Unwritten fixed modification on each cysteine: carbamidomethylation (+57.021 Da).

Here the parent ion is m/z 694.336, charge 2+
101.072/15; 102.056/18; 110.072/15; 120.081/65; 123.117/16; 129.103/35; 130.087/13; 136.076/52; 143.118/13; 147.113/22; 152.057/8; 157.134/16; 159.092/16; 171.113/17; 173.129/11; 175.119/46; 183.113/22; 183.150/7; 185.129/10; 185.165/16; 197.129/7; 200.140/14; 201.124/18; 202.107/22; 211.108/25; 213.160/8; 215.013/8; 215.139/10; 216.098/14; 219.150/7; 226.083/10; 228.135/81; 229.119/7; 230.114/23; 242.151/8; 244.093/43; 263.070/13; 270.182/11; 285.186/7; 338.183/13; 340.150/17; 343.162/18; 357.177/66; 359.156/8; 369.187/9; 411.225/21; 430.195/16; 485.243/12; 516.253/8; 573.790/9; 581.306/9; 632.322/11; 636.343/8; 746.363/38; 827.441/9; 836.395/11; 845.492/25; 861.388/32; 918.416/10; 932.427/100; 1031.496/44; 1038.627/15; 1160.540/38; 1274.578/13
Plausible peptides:
* INEVADNFFYR (firm, 99%)
Mods: none
Calculated monoisotopic mass: 1386.6568 Da
Backbone bonds with an ion: 9 of 10
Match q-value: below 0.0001
Fragment ions:
mz,ion
932.427,y7
228.135,b2
357.177,b3
120.081,immonium F
136.076,immonium Y
175.119,y1
1031.496,y8
244.093,internal NE
1160.540,y9
746.363,y5
861.388,y6
211.108,b2-NH3
343.162,internal NEV
201.124,internal EV-CO
102.056,immonium E
340.150,b3-NH3
171.113,internal VA
200.140,a2
216.098,internal NE-CO
338.183,y2
143.118,internal VA-CO
1274.578,y10
632.322,y4
226.083,internal NE-H2O
516.253,y8 2+
229.119,internal EV

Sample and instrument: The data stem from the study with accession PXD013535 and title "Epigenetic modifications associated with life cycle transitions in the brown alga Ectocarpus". The material is from Ectocarpus siliculosus. Cleaved with trypsin. Instrument used: Q Exactive HF-X. Fragmentation used: HCD.